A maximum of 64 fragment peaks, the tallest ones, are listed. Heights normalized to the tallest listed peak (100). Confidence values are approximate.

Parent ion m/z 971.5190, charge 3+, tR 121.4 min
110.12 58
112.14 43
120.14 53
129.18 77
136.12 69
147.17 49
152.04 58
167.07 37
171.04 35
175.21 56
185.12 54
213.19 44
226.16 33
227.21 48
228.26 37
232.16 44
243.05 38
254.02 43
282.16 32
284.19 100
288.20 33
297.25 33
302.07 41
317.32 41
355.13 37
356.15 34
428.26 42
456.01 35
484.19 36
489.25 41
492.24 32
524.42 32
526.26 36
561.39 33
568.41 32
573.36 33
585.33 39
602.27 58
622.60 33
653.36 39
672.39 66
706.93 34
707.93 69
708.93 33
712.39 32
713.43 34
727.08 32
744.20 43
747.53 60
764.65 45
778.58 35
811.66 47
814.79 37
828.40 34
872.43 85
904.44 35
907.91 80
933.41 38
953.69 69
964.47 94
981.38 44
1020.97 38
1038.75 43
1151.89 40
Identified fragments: 110.12 Imm-H; 147.17 y1; 171.04 b2; 284.19 b3; 317.32 y3; 355.13 b4; 489.25 y5; 492.24 b5; 602.27 y6; 672.39 b13^2; 707.93 b14^2; 764.65 b15^2; 814.79 b16^2; 872.43 y10; 907.91 b18^2; 964.47 b19^2; 1020.97 b20^2
Possible sequences:
* GLLAHSDGDVALH[Carbamidomethyl]ALTDALLGAAALGDIGK (about even, 55%)
* GLLAHSDGD[Carbamidomethyl]VALHALTDALLGAAALGDIGK (less likely, 5%)
* GLLAHSD[Carbamidomethyl]GDVALHALTDALLGAAALGDIGK (less likely, 5%)
* something unlisted (less likely, 35%)
Too few site-determining ions to place the modification firmly.

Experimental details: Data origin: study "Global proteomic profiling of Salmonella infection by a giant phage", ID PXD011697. Sample conditions: organism: Salmonella enterica serovar Typhimurium; material: cells; medium: M9CA medium with glucose. Digestion was done with trypsin. The experiment used Orbitrap Fusion Lumos as its mass spectrometer. Fragment masses are of low resolution, good to about 0.5 m/z.